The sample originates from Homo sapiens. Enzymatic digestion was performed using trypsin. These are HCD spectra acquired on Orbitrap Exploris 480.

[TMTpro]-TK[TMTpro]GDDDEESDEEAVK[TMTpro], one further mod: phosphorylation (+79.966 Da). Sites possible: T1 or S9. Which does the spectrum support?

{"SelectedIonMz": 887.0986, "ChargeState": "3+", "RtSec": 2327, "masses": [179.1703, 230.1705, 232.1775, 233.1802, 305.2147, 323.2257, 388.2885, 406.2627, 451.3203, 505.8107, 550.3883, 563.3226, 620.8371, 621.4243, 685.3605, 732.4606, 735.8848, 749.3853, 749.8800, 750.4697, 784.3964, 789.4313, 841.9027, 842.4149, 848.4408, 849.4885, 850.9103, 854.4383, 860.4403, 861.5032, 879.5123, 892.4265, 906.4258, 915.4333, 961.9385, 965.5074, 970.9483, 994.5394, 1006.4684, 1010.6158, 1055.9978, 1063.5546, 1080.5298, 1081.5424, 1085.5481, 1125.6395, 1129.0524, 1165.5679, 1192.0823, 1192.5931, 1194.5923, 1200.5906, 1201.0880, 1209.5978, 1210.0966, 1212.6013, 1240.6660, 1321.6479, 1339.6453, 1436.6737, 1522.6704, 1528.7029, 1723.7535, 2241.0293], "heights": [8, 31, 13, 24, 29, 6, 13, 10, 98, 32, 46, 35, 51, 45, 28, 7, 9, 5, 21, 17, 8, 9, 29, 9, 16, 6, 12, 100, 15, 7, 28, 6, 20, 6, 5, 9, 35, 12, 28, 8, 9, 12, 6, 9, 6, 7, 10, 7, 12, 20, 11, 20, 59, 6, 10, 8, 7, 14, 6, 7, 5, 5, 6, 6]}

The observation of b4^2 at 505.8107, b5^2 at 563.3226 and b6^2 at 620.8371 is consistent with S9 and inconsistent with T1. [TMTpro]-TK[TMTpro]GDDDEES[Phospho]DEEAVK[TMTpro], with S9 as the site.

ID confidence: very strong
Interpreted peaks: y1 (451.3203), y2 (550.3883), y3 (621.4243), y4 (750.4697), y5 (879.5123), y6 (994.5394), b1 (406.2627), b4 (1010.6158), b4^2 (505.8107), b5 (1125.6395), b5^2 (563.3226), b6 (1240.6660), b6^2 (620.8371), b7^2 (685.3605), b8^2 (749.8800), y4-H2O (732.4606), y5-H2O (861.5032), y7-H3PO4 (1063.5546), y8-H3PO4 (1192.5931), y9-H3PO4 (1321.6479), y10-H3PO4 (1436.6737), y13-H3PO4 (1723.7535), b9-H3PO4^2 (784.3964), b10-H3PO4^2 (841.9027), b11-H3PO4^2 (906.4258), b12-H3PO4^2 (970.9483), b13-H3PO4^2 (1006.4684), b14-H3PO4^2 (1055.9978), precursor-H3PO4^3 (854.4383), tag ion (305.2147)